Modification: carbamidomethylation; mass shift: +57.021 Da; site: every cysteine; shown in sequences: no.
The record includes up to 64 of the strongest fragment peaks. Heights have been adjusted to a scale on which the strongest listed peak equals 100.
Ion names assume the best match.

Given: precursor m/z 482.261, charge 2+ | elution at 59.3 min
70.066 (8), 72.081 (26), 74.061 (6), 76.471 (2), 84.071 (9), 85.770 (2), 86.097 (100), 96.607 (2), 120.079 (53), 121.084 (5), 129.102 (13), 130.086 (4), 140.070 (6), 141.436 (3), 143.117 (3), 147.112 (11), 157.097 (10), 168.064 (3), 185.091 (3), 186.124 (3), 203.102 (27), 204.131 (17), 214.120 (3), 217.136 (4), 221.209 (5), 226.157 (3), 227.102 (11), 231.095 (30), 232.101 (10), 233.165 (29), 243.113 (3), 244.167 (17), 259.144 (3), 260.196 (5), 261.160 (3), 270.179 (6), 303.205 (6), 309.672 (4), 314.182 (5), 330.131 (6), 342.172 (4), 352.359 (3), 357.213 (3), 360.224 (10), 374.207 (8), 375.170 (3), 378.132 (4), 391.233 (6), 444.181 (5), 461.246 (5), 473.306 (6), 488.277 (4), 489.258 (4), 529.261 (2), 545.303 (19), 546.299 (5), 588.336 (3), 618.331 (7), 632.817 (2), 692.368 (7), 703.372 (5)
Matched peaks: 147.11 = y1 +K; 260.20 = y2 +I; 473.31 = y4 +VN; 588.34 = y5 +D; 703.37 = y6 +D; 261.16 = b2 +LF; 129.10 = y1-H2O; 130.09 = y1-NH3; 357.21 = y3-NH3; 233.17 = a2; 186.12 = VN-CO internal; 214.12 = VN internal; 330.13 = DDV internal; 378.13 = FDD internal; 72.08 = immonium V; 86.10 = immonium L/I; 120.08 = immonium F; 121.08 = immonium F 13C
Call: LFDDVNIK 99%
PTMs: none | Chemical formula: C44H70N10O14 | Calculated monoisotopic mass: 962.5073 Da | Explained intensity: 48% | Protein match: ABC transporter, ATP-binding protein (SPD_2057, A0A0H2ZME2)
Likely also present: VGLFGGAGVGK (2+, m/z 481.28): 157.10 = b2; 270.18 = b3; 360.22 = y4; 545.30 = y7; 692.37 = y8

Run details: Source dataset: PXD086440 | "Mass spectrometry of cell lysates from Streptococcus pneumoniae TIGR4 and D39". Organisms in this study: Streptococcus pneumoniae TIGR4 and Streptococcus pneumoniae D39. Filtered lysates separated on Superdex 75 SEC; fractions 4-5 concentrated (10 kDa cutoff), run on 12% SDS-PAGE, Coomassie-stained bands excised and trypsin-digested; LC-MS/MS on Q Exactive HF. Proteins were subjected to digestion with trypsin. MS used: Q Exactive HF.